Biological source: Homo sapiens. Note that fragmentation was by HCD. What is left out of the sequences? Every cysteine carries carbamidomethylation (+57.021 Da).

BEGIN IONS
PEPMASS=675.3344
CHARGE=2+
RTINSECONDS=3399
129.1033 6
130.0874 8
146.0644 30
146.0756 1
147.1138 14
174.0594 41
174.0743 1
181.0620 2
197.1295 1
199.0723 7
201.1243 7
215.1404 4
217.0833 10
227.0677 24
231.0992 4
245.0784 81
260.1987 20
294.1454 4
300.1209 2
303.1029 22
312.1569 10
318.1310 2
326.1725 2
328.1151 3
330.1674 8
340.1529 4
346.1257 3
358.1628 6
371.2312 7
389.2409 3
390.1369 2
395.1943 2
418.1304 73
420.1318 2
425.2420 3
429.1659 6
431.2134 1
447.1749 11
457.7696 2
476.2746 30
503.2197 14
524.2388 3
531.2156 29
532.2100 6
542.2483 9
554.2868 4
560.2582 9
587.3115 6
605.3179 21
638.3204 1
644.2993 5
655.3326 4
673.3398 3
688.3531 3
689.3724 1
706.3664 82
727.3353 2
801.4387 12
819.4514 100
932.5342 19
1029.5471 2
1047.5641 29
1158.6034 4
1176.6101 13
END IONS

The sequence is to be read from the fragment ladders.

The precursor appears at m/z 675.3344 with charge 2+; its neutral mass is 1348.654 Da.

The y-ion series, read from the C-terminus, with a start of 19.018 (water plus a proton):
y1 147.1138: +128.0960 = K
y2 260.1987: +113.0849 = L/I
y3 389.2409: +129.0422 = E
y4 476.2746: +87.0337 = S
y5 605.3179: +129.0433 = E
y6 706.3664: +101.0485 = T
y7 819.4514: +113.0850 = L/I
y8 932.5342: +113.0828 = L/I
y9 1047.5641: +115.0299 = D
y10 1176.6101: +129.0460 = E
Intact peptide (MH+) less the final y ion: 173.05 = M with the terminal +42.01

Start at 1.007 (a proton) and follow the b series from the N-terminus:
b1 174.0594: +173.0521 = M with the terminal +42.01
b2 303.1029: +129.0435 = E
b3 418.1304: +115.0275 = D
b4 531.2156: +113.0852 = L/I
b5 644.2993: +113.0837 = L/I

Sequence matched: [Acetyl]-MEDILTESEIK (theoretical mass 1348.643 Da). Note that the steps do not separate L from I.

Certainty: 99%
Explained peaks:
129.1033 → y1-H2O+
130.0874 → y1-NH3+
146.0644 → a1+
147.1138 → y1+
174.0594 → b1+
197.1295 → int. LT-H2O
199.0723 → int. ES-H2O
215.1404 → int. LT
217.0833 → int. ES
227.0677 → int. ED-H2O
231.0992 → int. TE
245.0784 → int. ED
260.1987 → y2+
300.1209 → int. TES-H2O
303.1029 → b2+
312.1569 → int. SEI-H2O
318.1310 → int. TES
328.1151 → int. ESE-H2O
330.1674 → int. SEI
340.1529 → int. EDI-H2O
346.1257 → int. ESE
358.1628 → int. EDI
371.2312 → y3-H2O+
389.2409 → y3+
390.1369 → a3+
418.1304 → b3+
431.2134 → int. LTES
447.1749 → int. TESE
457.7696 → y8-H2O++
476.2746 → y4+
503.2197 → a4+
531.2156 → b4+
587.3115 → y5-H2O+
605.3179 → y5+
644.2993 → b5+
688.3531 → y6-H2O+
706.3664 → y6+
727.3353 → b6-H2O+
801.4387 → y7-H2O+
819.4514 → y7+
932.5342 → y8+
1029.5471 → y9-H2O+
1047.5641 → y9+
1158.6034 → y10-H2O+
1176.6101 → y10+